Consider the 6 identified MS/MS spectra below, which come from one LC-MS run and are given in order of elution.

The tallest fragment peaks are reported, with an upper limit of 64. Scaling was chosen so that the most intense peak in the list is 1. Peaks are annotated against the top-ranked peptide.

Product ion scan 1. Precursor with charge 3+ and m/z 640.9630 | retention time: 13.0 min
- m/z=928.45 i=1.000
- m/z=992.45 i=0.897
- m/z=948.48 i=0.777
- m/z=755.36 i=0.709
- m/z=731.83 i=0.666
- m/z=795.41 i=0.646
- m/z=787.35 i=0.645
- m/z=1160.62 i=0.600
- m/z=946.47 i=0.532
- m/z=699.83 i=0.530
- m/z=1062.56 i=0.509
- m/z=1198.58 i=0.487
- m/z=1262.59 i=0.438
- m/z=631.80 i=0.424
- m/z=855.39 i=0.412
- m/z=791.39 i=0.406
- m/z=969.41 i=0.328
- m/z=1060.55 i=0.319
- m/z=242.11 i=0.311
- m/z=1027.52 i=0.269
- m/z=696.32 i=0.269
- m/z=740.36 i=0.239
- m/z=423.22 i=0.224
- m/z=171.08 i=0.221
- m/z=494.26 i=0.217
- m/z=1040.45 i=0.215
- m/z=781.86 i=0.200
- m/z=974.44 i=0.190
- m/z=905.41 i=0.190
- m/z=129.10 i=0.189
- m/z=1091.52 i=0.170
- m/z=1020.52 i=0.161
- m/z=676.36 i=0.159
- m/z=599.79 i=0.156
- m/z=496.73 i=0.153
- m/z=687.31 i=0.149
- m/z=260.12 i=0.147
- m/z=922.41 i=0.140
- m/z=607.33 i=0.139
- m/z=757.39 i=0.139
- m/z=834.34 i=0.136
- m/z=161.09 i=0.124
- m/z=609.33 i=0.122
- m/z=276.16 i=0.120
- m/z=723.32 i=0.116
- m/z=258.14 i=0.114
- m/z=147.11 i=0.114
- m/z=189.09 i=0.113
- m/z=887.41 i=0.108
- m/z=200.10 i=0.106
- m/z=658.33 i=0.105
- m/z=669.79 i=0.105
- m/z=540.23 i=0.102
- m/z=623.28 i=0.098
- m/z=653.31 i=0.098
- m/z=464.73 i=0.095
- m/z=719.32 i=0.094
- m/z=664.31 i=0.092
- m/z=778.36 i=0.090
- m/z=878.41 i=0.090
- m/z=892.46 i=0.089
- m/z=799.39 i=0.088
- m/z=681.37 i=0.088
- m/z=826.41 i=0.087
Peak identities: y1 +K (147.11) | y2 +E (276.16) | y3 +F (423.22) | y4 +A (494.26) | y6 +M[+15.9949]V (740.36) | y7 +D (855.39) | y8 +H (992.45) | y8++ (496.73) | y9 +V (1091.52) | y11 +GN (1262.59) | y11++ (631.80) | y12++ +E (696.32) | y13++ +A (731.83) | b2 +TS (189.09) | b3 +A (260.12) | y1-H2O (129.10) | y2-H2O (258.14) | y6-CH4SO (676.36) | y7-CH4SO (791.39) | y8-CH4SO (928.45) | y8-H2O (974.44) | y8-CH4SO++ (464.73) | y9-CH4SO (1027.52) | y11-CH4SO (1198.58) | y11-CH4SO++ (599.79) | y11-NH3++ (623.28) | y12-CH4SO++ (664.31) | y12-H2O++ (687.31) | y13-CH4SO++ (699.83) | y13-NH3++ (723.32) | y14-NH3++ (787.35) | b2-H2O (171.08) | b3-H2O (242.11) | a2 (161.09)
First choice: TSAAQAEGNVHDM[+15.9949]VAFEK
Conf.: 99%
Chemical formula: C80H125N23O30S
Error: -0.6 ppm
Cleavages seen: 13 of 17
From protein: Inosine-5'-monophosphate dehydrogenase (PPAR00522_LOCUS1861, A0A7S0UKQ8)

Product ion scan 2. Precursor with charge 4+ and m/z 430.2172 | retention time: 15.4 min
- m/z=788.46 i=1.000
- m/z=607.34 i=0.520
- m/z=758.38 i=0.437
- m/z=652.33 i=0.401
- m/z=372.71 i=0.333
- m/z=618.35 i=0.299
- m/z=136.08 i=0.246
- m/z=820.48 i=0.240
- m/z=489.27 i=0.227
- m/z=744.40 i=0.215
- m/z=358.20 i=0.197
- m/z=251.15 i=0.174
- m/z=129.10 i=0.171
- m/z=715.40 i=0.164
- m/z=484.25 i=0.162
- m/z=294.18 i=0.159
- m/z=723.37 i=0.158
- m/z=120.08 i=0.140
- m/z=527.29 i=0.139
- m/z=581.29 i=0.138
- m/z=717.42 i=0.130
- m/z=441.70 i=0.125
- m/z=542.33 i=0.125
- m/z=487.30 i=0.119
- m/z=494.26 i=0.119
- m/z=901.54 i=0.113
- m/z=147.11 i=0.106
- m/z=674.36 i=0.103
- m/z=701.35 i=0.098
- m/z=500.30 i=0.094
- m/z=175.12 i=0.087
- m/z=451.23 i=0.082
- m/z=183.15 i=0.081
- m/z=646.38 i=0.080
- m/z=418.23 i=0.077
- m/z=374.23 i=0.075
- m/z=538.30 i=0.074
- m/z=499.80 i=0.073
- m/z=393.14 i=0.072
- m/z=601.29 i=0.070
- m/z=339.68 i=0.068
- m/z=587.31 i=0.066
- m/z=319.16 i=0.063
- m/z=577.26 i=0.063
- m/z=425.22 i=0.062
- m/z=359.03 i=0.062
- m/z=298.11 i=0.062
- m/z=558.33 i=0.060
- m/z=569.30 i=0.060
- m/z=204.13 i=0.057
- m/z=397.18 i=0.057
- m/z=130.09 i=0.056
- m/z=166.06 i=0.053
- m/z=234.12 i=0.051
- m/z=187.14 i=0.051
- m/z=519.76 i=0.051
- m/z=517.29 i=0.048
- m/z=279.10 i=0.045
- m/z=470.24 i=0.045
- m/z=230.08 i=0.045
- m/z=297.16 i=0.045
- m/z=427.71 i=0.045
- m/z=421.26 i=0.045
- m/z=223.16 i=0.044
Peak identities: y1 +K (147.11) | y3 +NI (374.23) | y4 +D (489.27) | y5 +Y (652.33) | y6 +A (723.37) | b7++ (441.70) | y1-H2O (129.10) | y1-NH3 (130.09) | imm. Y (136.08)
First choice: KMTDKDYIAYDNIK
Conf.: 90%
Chemical formula: C76H120N18O25S
Error: +0.2 ppm
Cleavages seen: 6 of 13
From protein: NADH:ubiquinone oxidoreductase 30kDa subunit domain-containing protein (PPAR00522_LOCUS17998, A0A7S0VFV2)

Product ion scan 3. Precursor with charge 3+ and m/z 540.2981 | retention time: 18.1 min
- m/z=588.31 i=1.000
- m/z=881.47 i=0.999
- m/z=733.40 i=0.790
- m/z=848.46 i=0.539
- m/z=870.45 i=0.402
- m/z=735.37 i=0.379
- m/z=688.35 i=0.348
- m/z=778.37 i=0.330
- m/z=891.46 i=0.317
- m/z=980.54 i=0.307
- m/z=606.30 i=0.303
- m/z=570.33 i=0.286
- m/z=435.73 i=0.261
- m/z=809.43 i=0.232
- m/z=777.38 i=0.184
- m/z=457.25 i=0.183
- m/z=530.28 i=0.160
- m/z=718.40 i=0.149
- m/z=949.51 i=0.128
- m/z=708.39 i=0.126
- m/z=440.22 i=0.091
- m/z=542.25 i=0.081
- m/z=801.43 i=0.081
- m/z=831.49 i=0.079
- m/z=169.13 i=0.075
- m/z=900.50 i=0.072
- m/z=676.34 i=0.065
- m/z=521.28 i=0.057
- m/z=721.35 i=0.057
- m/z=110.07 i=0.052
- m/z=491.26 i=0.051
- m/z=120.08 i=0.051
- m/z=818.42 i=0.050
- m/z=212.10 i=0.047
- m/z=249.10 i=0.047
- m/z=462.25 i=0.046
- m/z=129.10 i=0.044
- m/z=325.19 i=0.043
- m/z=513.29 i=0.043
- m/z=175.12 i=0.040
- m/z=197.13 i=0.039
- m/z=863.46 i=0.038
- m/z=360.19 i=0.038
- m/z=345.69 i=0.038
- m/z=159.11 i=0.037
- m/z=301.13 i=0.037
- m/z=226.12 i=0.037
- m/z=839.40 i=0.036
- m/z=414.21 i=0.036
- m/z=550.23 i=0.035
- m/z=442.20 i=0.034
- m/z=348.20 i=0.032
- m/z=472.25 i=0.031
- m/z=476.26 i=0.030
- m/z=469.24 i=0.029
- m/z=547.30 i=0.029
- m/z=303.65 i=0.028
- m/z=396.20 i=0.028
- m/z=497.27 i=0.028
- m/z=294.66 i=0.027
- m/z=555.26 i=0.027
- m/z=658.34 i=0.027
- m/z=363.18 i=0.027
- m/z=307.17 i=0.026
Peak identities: y4 (462.25) | y6 +PE (688.35) | y7 +L (801.43) | y8 +V (900.50) | b4 (469.24) | b5 +H (606.30) | b5++ (303.65) | b6++ +I (360.19) | y1-H2O (129.10) | b2-H2O (226.12) | imm. H (110.07)
First choice: KDPQHIVLPESLDK
Conf.: 90%
Chemical formula: C72H119N19O23
Error: -0.1 ppm
Cleavages seen: 6 of 13
From protein: Phosphate acetyltransferase (PPAR00522_LOCUS16379, A0A7S0VCB8)

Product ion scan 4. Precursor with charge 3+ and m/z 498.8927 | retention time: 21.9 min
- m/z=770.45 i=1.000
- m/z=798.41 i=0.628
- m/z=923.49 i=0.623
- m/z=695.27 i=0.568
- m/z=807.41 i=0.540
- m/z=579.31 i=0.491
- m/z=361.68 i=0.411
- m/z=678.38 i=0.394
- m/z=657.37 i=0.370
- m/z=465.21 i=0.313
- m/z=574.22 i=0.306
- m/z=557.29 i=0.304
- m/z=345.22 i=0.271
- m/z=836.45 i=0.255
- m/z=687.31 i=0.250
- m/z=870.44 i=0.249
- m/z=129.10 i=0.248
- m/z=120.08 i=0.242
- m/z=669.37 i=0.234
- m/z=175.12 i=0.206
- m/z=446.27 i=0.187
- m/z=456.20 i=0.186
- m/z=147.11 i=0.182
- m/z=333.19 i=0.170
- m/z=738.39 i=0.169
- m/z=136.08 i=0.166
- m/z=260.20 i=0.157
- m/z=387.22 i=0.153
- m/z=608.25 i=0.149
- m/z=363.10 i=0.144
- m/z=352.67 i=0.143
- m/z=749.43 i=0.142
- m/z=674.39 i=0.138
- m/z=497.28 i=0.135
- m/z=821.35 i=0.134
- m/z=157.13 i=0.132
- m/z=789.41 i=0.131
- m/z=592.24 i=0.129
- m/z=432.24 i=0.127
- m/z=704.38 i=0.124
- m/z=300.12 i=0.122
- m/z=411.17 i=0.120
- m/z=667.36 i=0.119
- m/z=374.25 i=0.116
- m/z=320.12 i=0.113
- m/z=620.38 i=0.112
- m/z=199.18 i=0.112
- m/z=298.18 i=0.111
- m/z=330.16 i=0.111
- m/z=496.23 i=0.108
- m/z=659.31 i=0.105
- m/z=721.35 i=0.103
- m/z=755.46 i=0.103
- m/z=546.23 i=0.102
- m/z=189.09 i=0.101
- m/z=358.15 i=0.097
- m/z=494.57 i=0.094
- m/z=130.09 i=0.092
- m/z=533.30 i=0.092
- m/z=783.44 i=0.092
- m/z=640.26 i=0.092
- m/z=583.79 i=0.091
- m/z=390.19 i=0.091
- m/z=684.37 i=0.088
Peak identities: y1 +K (147.11) | y2 +W (333.19) | y4 +C[+57.0215]D (608.25) | y5 +S (695.27) | b4 (411.17) | b5 +Y (574.22) | b6 +I (687.31) | y1-H2O (129.10) | y1-NH3 (130.09) | a2 (189.09) | a5 (546.23) | imm. Y (136.08)
First choice: SEGHYIISC[+57.0215]DWK
Conf.: 99%
Chemical formula: C66H95N17O21S
Error: -3.1 ppm
Cleavages seen: 7 of 11
From protein: NAD-dependent epimerase/dehydratase domain-containing protein (PPAR00522_LOCUS17424, A0A7S0VEM3)

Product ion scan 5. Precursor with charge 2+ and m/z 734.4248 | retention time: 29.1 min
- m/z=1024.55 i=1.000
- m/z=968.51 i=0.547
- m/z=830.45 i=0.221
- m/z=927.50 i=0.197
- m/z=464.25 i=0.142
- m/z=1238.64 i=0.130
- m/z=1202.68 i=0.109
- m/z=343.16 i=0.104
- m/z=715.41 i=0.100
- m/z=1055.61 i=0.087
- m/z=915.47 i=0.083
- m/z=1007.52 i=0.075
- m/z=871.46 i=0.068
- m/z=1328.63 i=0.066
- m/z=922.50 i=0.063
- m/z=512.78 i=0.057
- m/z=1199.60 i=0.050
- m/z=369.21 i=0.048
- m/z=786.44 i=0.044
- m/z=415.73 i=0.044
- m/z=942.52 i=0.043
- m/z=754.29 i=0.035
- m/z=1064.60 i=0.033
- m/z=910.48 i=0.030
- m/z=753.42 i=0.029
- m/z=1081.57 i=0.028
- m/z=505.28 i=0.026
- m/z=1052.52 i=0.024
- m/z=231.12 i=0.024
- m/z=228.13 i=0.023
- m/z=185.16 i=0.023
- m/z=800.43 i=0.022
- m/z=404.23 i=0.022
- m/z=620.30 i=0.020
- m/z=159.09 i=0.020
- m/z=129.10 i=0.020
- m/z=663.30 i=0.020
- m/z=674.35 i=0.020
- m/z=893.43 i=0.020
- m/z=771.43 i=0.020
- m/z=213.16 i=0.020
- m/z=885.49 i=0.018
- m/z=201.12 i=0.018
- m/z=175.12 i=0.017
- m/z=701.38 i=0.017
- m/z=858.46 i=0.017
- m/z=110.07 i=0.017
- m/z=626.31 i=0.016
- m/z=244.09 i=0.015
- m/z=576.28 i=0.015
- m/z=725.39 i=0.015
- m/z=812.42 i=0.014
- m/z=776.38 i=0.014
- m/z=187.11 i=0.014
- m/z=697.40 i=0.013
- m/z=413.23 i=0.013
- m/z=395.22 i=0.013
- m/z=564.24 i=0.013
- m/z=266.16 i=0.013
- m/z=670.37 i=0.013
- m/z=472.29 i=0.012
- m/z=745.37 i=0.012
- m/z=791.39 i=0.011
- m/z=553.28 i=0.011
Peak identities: y3 +WAK (404.23) | y4 +T (505.28) | y6 +PL (715.41) | y7 +A (786.44) | y8 +V (885.49) | y9 +G (942.52) | y10 +L (1055.61) | y11 +F (1202.68) | y12++ +H (670.37) | b2 +KH (266.16) | b3 +F (413.23) | b7 (753.42) | b10 +PLT (1064.60) | y1-H2O (129.10) | y2-NH3 (201.12) | y6-H2O (697.40) | b3-H2O (395.22) | imm. H (110.07) | imm. W (159.09)
First choice: KHFLGVAPLTWAK
Conf.: 90%
Chemical formula: C72H110N18O15
Error: -3.2 ppm
Cleavages seen: 9 of 12

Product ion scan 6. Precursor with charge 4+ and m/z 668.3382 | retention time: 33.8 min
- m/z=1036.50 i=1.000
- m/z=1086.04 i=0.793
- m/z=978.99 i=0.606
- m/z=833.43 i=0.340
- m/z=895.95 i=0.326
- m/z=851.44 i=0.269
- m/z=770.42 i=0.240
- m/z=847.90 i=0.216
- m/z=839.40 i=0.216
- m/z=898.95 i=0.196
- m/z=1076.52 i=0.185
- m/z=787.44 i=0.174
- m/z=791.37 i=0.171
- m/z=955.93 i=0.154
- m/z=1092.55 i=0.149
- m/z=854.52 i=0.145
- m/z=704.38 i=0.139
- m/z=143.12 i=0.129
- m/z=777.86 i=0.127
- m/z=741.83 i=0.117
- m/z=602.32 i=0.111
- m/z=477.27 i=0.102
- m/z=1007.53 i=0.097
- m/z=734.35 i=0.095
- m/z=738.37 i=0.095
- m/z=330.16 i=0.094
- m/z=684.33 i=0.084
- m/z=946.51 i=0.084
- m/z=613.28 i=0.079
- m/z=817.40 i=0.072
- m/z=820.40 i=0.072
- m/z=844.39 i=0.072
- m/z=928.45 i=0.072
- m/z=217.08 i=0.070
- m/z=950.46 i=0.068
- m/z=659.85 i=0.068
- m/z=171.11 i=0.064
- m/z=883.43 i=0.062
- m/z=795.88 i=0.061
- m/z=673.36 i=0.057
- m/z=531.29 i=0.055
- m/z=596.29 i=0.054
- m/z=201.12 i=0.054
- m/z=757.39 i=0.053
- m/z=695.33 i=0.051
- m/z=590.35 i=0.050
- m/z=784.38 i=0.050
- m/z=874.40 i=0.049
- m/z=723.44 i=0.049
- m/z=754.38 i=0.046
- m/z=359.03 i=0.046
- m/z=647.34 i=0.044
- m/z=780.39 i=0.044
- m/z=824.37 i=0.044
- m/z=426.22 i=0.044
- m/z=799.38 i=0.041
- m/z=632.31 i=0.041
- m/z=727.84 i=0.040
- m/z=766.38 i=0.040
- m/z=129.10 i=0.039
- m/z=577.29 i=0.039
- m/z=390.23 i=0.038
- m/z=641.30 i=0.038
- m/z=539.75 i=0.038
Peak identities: y4 (390.23) | y5 +S (477.27) | y6 +L (590.35) | y8 +EN (833.43) | y9 +L (946.51) | y18++ (978.99) | y19++ +D (1036.50) | y20++ +V (1086.04) | b2 +AV (171.11) | y1-H2O (129.10) | y2-NH3 (201.12) | a2 (143.12) | internal TD (217.08) | internal TDI (330.16)
First choice: AVTDIVDGGRPTHEEFLENLSTAAK
Conf.: 90%
Chemical formula: C115H184N32O41
Error: -2.2 ppm
Cleavages seen: 9 of 24
From protein: Nucleoside phosphorylase domain-containing protein (PPAR00522_LOCUS1252, A0A7S0Y7R1)

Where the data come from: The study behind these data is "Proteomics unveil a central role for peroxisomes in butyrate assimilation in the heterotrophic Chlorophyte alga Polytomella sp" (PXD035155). The biological material was derived from Polytomella sp. SAG 198.80. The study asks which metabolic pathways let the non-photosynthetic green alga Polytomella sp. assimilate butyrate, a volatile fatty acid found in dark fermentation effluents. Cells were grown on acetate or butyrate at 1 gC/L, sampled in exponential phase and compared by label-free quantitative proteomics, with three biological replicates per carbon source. Total cell proteins stacked in 12% SDS-PAGE, in-gel trypsin digestion; nanoLC-MS/MS on Ultimate 3000 RSLCnano with C18 column (80 min gradient) and Q Exactive HF; label-free MS1 quantification. The sample: strain: SAG 198.80; material: cells; medium: HBP medium with butyrate (1 gC/L); time: exponential growth phase. Peptides were produced with trypsin as the protease. Run on Q Exactive HF.